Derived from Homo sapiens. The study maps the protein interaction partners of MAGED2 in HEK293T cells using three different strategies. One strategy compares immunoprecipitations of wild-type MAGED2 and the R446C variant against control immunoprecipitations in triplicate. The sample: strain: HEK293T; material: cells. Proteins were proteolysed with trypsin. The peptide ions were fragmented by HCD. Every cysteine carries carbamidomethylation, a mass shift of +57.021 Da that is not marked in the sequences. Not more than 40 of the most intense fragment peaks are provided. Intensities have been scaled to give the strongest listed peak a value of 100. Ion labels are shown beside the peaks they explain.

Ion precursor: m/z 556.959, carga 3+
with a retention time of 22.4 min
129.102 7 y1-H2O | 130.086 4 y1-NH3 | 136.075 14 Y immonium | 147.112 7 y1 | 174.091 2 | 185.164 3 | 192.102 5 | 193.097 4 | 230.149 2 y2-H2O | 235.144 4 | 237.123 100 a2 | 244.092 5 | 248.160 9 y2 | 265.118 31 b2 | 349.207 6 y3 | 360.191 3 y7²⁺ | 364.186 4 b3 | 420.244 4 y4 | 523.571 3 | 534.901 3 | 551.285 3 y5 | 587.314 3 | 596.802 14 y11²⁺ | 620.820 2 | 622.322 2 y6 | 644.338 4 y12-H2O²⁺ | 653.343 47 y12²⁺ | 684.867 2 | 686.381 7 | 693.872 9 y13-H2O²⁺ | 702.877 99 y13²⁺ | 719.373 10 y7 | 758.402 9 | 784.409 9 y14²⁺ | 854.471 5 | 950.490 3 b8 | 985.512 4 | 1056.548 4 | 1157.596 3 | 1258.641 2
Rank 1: TYVISRTEPAMATTK
Confidence in the match: 99%
Modified residues: none
Bond coverage: 11 of 14
Neutral mass: 1667.855 Da
Order taken from the database: S5-E8